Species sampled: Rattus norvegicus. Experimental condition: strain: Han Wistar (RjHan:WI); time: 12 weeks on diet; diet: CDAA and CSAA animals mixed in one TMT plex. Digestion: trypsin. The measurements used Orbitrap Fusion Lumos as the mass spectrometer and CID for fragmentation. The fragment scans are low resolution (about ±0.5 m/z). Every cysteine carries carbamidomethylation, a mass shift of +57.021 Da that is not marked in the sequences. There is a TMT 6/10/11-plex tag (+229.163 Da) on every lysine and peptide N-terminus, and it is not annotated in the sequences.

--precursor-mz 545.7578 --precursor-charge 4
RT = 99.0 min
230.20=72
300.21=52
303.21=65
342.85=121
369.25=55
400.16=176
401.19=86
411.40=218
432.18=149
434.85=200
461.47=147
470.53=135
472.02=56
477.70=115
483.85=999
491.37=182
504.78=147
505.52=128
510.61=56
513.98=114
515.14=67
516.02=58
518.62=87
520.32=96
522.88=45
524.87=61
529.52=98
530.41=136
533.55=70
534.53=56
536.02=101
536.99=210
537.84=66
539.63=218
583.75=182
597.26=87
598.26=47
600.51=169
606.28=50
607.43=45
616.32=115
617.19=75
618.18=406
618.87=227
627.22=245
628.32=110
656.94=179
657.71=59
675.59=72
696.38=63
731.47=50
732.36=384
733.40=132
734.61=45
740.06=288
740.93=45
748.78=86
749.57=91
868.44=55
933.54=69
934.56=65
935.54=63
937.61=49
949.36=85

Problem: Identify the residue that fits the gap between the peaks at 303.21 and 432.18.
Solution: The separation is 128.97, consistent with glutamate (E) at residue mass 129.04.

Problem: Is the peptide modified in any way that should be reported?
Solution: No, none.

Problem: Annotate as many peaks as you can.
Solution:
- y3, 303.21
- y4, 432.18
- y6++, 342.85
- y8, 868.44
- y8++, 434.85
- y9++, 491.37
- y11++, 616.32
- y11+++, 411.40
- y13+++, 483.85
- b4, 732.36
- b6, 949.36
- b8++, 600.51
- b9++, 656.94
- b11++, 748.78
- b11-H2O++, 740.06
- b4 13C, 733.40

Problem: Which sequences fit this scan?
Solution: WSNDGCHILPSHDEGAR (prob. 0.99)

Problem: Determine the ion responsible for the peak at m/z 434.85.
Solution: What appears at m/z 434.85 is y8++, namely the last 8 residues (PSHDEGAR), charge 2+.

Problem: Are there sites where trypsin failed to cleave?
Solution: None present.

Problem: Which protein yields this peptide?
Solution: Polymeric immunoglobulin receptor (Pigr, P15083), residues 500 to 516.